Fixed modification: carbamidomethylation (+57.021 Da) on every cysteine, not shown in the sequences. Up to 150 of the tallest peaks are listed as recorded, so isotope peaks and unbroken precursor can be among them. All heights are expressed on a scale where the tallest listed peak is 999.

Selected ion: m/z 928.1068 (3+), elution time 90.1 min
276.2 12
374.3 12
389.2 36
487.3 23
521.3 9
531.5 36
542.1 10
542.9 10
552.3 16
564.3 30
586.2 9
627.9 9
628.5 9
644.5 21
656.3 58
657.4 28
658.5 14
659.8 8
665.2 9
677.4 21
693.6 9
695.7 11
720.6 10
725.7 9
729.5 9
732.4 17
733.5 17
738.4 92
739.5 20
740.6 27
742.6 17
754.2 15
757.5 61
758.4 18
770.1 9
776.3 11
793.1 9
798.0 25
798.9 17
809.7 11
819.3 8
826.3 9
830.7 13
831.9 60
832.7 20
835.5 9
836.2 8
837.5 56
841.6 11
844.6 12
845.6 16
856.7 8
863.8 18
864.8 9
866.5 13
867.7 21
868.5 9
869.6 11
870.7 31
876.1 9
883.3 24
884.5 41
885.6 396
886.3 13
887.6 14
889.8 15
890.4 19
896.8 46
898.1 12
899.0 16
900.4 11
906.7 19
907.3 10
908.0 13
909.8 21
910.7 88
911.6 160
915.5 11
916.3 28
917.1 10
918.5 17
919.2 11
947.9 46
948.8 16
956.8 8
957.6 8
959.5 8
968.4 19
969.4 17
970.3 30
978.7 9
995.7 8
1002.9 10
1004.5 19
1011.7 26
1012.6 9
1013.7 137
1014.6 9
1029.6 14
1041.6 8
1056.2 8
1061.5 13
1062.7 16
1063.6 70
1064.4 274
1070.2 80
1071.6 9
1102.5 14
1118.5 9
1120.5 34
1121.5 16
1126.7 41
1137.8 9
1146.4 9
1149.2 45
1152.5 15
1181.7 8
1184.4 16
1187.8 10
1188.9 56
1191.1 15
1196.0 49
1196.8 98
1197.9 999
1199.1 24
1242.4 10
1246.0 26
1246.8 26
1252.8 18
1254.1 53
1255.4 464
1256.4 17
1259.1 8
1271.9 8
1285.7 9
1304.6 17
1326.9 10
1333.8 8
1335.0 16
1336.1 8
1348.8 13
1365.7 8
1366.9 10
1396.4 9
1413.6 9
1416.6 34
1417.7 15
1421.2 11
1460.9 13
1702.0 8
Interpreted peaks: y6 at 740.6, y15++ at 831.9, y16++ +E at 896.8, y17++ +F at 970.3, y18++ +S at 1013.7, y19++ +T at 1064.4, y21++ +GL at 1149.2, y22++ +P at 1197.9, y23++ +D at 1255.4, b3 +ICD at 389.2, b6 +PGL at 656.3, b7 +T at 757.5, y9-H2O at 1063.6, y22-H2O++ at 1188.9, b6 13C at 657.4, b7 13C at 758.4
Best hit: ICDPGLTSFEPEALGNLVEGMDFHK[+6.0201]
Match confidence: almost certain, 99%
PTMs: a heavy SILAC label on K25 | Intensity explained: 45% | Bond coverage: 9 of 24 | Taxon: Mus musculus | Residues the ladder does not order: I1-C2, G5-L6, P11-E19, G20-K25

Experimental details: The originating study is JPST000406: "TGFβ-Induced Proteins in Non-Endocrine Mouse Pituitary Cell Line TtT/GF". This sample is of Mus musculus origin. The protease here was trypsin. The mass spectrometer used for acquisition was LTQ Orbitrap. Low-resolution MS/MS; allow 0.5 m/z on fragment masses.